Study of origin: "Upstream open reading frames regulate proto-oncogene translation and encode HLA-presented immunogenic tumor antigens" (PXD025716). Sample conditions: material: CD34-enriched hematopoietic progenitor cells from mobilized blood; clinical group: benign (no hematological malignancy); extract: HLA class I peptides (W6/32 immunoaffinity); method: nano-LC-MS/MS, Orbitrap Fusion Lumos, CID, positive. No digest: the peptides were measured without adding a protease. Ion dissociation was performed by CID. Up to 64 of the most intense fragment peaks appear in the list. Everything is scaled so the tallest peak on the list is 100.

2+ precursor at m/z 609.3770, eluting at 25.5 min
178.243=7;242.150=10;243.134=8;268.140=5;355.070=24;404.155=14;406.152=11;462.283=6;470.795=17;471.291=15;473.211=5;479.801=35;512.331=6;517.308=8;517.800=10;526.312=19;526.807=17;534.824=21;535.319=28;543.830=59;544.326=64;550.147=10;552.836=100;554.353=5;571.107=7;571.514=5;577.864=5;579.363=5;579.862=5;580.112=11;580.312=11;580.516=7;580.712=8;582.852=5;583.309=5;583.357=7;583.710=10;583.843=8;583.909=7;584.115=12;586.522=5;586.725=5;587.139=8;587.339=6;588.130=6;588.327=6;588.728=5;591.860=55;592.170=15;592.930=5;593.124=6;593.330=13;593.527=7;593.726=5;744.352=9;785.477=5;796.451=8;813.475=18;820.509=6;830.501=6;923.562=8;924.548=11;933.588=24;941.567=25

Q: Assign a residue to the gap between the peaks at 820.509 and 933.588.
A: The observed gap, 113.079, agrees with the residue mass of leucine or isoleucine (L/I), 113.084.

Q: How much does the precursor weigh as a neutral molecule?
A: Result 1216.739 Da; calc: (m/z − 1.00728) × 2.

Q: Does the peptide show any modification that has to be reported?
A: No, nothing to report.

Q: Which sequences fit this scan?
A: QRLRYIKQL
Match confidence: secure, 99%

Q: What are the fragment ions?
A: b8 2+ (543.830), b7 2+ (479.801), b8-NH3 2+ (535.319), b7-NH3 (941.567), y7 (933.588), b8-H2O 2+ (534.824), b6-NH3 (813.475), b7-H2O 2+ (470.795), b7-NH3 2+ (471.291), y2-H2O (242.150), y2-NH3 (243.134), y6 (820.509), b6 (830.501), b2-NH3 (268.140), b4 (554.353)